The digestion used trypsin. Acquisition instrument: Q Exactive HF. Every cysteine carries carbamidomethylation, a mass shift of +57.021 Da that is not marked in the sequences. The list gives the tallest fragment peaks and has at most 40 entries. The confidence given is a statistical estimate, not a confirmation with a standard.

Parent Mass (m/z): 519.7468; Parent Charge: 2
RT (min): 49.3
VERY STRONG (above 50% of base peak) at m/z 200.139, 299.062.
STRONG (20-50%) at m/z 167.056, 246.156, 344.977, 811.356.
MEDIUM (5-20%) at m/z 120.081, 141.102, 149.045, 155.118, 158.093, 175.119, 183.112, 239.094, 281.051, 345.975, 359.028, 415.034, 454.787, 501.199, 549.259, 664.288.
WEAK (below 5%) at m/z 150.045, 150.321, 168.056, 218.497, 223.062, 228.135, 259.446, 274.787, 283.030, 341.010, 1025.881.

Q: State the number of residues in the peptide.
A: 9 residues long.

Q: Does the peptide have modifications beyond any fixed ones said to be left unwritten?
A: No, none to report.

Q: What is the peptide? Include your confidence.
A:
1. NIFDSTDAR: 0.99

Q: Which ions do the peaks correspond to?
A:
175.119: y1
246.156: y2
549.259: y5
664.288: y6
811.356: y7
228.135: b2
158.093: y1-17
200.139: a2
120.081: imm F